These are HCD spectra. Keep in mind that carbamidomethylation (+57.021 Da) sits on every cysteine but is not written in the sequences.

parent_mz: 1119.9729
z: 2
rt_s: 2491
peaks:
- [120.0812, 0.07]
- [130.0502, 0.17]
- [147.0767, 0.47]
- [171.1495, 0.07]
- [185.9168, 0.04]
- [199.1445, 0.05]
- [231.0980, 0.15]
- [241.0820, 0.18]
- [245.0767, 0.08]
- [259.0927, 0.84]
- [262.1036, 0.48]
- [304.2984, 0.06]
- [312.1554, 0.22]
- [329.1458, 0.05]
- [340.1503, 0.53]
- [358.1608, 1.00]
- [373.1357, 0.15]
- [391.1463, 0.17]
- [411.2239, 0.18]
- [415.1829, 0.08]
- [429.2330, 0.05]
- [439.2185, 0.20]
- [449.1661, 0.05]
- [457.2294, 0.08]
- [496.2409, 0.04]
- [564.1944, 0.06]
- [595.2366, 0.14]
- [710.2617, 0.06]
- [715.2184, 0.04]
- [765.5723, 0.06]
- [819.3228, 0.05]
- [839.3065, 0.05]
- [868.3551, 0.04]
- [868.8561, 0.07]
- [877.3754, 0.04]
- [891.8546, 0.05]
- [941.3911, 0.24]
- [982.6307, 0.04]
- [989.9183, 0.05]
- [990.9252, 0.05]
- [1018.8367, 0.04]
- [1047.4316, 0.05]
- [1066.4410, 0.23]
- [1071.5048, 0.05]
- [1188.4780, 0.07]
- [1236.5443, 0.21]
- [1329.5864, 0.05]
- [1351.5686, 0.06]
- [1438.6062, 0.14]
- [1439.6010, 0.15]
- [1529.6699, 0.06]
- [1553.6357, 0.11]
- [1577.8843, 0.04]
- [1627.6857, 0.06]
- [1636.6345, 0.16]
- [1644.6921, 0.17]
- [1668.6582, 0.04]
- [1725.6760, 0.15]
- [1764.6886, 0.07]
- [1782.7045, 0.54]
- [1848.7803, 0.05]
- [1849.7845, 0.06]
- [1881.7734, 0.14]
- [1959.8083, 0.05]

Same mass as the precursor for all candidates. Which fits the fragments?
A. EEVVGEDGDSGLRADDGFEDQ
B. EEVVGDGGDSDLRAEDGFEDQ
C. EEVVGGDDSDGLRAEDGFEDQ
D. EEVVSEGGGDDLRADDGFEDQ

C, EEVVGGDDSDGLRAEDGFEDQ. Ion types: b and y; matched: 17 for A, 21 for B, 25 for C and 16 for D.

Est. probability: 99%
Fragment ions:
120.0812: imm. F
130.0502: y1-NH3
147.0767: y1
171.1495: internal VV-CO
199.1445: internal VV
231.0980: a2
241.0820: b2-H2O
245.0767: y2-NH3
259.0927: b2
262.1036: y2
329.1458: internal VGGD
340.1503: b3-H2O
358.1608: b3
373.1357: y3-H2O
391.1463: y3
429.2330: a4
439.2185: b4-H2O
449.1661: internal EDGF
457.2294: b4
496.2409: b5-H2O
595.2366: y5
710.2617: y6
839.3065: y7
891.8546: y17++
941.3911: y18++
990.9252: y19++
1066.4410: y9
1236.5443: y11
1329.5864: b13
1351.5686: y12
1438.6062: y13
1439.6010: y13 M+1
1529.6699: b15
1553.6357: y14
1627.6857: b16-NH3
1644.6921: b16
1668.6582: y15
1725.6760: y16
1764.6886: y17-H2O
1782.7045: y17
1848.7803: b18
1849.7845: b18 M+1
1881.7734: y18
1959.8083: b19-H2O